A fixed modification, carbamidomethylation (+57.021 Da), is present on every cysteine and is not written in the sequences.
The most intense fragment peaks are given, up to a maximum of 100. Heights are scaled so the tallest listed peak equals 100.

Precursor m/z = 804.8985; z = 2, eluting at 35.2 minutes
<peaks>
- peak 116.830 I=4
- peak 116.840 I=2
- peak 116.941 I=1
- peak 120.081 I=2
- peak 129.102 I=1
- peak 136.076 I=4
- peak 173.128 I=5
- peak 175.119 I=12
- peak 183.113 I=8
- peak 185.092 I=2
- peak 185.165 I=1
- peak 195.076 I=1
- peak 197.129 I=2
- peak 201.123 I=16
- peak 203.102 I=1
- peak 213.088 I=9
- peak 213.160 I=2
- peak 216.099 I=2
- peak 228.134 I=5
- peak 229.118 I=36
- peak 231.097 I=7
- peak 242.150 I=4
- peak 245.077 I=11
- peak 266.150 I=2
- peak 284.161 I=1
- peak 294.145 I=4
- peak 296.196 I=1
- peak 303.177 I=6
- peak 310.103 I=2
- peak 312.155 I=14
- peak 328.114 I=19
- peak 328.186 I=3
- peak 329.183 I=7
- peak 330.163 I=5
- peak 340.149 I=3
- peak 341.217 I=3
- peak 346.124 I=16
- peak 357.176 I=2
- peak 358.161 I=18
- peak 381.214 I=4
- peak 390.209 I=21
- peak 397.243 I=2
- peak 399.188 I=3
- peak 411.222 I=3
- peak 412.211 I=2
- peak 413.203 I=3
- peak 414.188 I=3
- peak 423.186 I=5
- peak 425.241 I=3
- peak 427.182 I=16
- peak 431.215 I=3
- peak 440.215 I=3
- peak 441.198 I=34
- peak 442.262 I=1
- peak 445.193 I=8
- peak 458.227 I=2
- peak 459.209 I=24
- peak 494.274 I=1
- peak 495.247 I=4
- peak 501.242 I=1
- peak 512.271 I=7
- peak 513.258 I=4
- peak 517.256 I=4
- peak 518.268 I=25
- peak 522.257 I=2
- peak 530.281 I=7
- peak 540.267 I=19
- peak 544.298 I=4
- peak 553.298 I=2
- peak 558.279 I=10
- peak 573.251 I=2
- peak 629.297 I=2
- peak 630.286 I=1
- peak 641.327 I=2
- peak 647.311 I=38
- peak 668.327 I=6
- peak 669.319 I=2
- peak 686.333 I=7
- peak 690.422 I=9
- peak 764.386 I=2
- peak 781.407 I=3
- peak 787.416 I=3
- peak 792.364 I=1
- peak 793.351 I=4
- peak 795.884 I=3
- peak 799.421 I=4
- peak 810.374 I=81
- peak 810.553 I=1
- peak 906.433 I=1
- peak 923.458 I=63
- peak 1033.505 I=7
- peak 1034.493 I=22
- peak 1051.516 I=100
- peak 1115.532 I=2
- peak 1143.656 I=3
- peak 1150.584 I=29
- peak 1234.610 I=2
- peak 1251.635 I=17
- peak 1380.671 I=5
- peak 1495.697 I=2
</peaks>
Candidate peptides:
1) LDETVQLYEQSQR, 99%
Molecular formula: C68H109N19O26
Monoisotopic mass: 1607.7791 Da
Precursor error: +2.1 ppm
Explained intensity: 82%
Species: Psylliodes chrysocephalus
Neutral mass: 1607.782 Da
Order not shown by the fragments: none
Peak labels: {"y1": 175.119, "y2": 303.177, "y3": 390.209, "y4": 518.268, "y5": 647.311, "y6": 810.374, "y7": 923.458, "y8": 1051.516, "y9": 1150.584, "y10": 1251.635, "y11": 1380.671, "y12": 1495.697, "b2": 229.118, "b3": 358.161, "b4": 459.209, "b5": 558.279, "b6": 686.333, "b7": 799.421, "y4-NH3": 501.242, "y5-H2O": 629.297, "y5-NH3": 630.286, "y6-H2O": 792.364, "y6-NH3": 793.351, "y7-NH3": 906.433, "y8-H2O": 1033.505, "y8-NH3": 1034.493, "y8-H2O++": 517.256, "y10-NH3": 1234.610, "b3-H2O": 340.149, "b4-H2O": 441.198, "b5-H2O": 540.267, "b6-H2O": 668.327, "b7-H2O": 781.407, "a2": 201.123, "a3": 330.163, "a4": 431.215, "a5": 530.281, "parent-H2O++": 795.884, "ET-CO internal": 203.102, "ET-H2O internal": 213.088, "QS internal": 216.099, "VQ internal": 228.134, "ET internal": 231.097, "QL internal": 242.150, "DE internal": 245.077, "DET-H2O internal": 328.114, "TVQ internal": 329.183, "VQL internal": 341.217, "DET internal": 346.124, "DETV internal": 445.193, "ETVQ internal": 458.227, "imm(Y)": 136.076}

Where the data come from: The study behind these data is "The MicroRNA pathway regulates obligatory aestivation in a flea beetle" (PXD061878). The sample was obtained from Psylliodes chrysocephalus. The sample: material: whole body, adult females (pool of 4). Enzyme: trypsin. Mass spectrometer: Q Exactive. Fragmentation method: HCD.